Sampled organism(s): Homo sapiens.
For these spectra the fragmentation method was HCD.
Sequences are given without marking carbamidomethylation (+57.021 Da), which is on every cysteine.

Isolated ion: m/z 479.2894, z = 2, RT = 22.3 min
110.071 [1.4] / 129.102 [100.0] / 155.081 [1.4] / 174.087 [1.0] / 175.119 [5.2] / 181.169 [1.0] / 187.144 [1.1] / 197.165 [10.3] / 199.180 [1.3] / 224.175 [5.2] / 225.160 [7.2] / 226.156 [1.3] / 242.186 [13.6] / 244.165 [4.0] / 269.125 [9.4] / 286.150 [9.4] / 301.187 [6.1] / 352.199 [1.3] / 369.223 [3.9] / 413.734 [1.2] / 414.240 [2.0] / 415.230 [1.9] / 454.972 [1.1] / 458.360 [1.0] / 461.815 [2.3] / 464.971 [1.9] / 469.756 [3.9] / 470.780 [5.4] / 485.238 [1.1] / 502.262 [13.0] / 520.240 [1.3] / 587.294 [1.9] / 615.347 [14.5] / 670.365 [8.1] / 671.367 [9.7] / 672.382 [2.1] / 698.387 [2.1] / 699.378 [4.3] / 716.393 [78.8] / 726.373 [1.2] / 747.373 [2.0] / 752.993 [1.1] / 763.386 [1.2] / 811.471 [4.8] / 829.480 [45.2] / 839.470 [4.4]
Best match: KLTISNGPK
Confidence in the match: near certain, 99%
Competing matches: none close
Mods: none | Chemical formula: C42H76N12O13 | Mass error: -1.3 ppm | Matched intensity: 78%
Ions assigned: y2 +PK (244.165), y3 +G (301.187), y4 +N (415.230), y5 +S (502.262), y6 +I (615.347), y7 +T (716.393), y8 +L (829.480), b2 +KL (242.186), b8 (811.471), y1-H2O (129.102), y2-H2O (226.156), y5-NH3 (485.238), y7-H2O (698.387), b2-H2O (224.175), b2-NH3 (225.160), precursor-NH3++ (470.780), int(GP) (155.081), int(NGP) (269.125)